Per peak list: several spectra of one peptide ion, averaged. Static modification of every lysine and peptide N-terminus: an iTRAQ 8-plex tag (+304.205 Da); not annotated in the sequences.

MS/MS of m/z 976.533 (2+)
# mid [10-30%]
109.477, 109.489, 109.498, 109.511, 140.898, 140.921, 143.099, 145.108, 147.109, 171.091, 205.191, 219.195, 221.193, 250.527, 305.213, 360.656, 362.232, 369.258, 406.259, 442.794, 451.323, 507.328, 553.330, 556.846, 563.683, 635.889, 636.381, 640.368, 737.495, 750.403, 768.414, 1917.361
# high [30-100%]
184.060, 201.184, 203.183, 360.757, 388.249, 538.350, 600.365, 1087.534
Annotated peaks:
mz,ion
451.323,y1 +K
538.350,y2 +S
406.259,b1 +T
553.330,b2 +F
640.368,b3 +S
768.414,b4 +Q
1087.534,b7 +FGD
750.403,b4-18
305.213,tag ion
Candidate: TFSQFGDVIDSK 0.99
Formula: C74[13C]14H138N20[15N]2O27; Monoisotopic mass: 1951.0512 Da; Cleavages seen: 7 of 11; From protein: Glycine-rich RNA-binding protein 8 (RBG8, Q03251); Taxon: Arabidopsis thaliana

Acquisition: The specimen is from Arabidopsis thaliana. Acquired with HCD fragmentation.